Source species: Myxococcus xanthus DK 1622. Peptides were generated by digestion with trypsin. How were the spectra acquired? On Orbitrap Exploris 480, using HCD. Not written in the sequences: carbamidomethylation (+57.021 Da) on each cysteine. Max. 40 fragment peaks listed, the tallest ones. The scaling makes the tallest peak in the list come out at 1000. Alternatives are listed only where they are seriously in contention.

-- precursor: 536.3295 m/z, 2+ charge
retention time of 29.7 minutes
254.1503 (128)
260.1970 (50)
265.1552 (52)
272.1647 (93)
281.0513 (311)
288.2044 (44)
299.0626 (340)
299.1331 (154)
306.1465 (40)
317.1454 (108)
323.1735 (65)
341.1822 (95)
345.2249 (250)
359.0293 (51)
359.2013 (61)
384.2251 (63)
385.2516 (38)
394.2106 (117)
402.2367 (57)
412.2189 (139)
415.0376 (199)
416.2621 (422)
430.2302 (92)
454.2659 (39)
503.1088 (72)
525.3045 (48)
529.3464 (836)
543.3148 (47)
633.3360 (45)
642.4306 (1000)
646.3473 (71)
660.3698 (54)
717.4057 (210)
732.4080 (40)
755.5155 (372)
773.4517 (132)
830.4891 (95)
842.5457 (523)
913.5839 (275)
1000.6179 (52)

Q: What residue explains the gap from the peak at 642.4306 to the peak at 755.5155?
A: A gap of 113.0849 fits leucine or isoleucine (L/I), residue mass 113.0841.

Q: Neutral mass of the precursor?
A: Applying (m/z − 1.00728) × 2 yields 1070.644 Da.

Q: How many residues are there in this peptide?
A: It contains 11 residues.

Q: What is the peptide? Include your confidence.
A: ASASLILAGLR (very high)

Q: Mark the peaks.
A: y2 at 288.20; b4-H2O at 299.13; b4 at 317.15; y3 at 345.22; a5 at 402.24; b5-H2O at 412.22; y4 at 416.26; b5 at 430.23; b6-H2O at 525.30; y5 at 529.35; b6 at 543.31; y6 at 642.43; y7 at 755.52; y8 at 842.55; y9 at 913.58; y10 at 1000.62

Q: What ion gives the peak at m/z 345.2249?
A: The peak at m/z 345.2249 belongs to y3, i.e. the last 3 residues (GLR), charge 1+.

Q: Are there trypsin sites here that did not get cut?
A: Zero.

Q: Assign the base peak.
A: The m/z 642.4306 peak is y6, meaning the last 6 residues (ILAGLR), charge 1+.